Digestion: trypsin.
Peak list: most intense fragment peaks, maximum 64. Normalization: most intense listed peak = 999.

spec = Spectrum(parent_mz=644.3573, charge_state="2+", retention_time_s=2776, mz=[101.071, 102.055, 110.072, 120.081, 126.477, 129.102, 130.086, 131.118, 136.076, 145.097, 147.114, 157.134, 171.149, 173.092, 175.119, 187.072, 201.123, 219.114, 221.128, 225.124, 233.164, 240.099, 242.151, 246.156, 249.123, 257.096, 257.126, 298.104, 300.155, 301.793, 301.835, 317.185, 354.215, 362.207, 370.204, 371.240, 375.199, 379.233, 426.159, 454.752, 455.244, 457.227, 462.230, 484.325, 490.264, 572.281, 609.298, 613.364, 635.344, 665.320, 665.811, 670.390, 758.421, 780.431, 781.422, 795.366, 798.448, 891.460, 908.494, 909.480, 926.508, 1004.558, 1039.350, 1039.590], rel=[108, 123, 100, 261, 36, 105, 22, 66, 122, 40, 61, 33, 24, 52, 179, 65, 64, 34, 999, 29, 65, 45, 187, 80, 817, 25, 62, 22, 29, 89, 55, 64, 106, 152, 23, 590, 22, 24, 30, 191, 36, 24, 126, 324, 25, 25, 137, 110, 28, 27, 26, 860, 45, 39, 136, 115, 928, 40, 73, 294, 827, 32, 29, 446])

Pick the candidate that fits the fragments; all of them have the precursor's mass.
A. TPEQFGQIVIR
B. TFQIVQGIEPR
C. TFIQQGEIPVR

C; TFIQQGEIPVR. Count the b and y ions that match: 1 for A, 5 for B and 11 for C.

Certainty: 99%
Fragment ions: immonium Q (101.071) | immonium E (102.055) | immonium F (120.081) | y1 (175.119) | int. GE (187.072) | a2 (221.128) | int. IQ (242.151) | b2 (249.123) | int. QQ (257.126) | int. GEI (300.155) | y3-NH3 (354.215) | b3 (362.207) | y3 (371.240) | y8-H2O++ (454.752) | y8-NH3++ (455.244) | y4 (484.325) | b4 (490.264) | y5 (613.364) | y6 (670.390) | y7-H2O (780.431) | y7-NH3 (781.422) | y7 (798.448) | y8-H2O (908.494) | y8-NH3 (909.480) | y8 (926.508) | y9 (1039.590)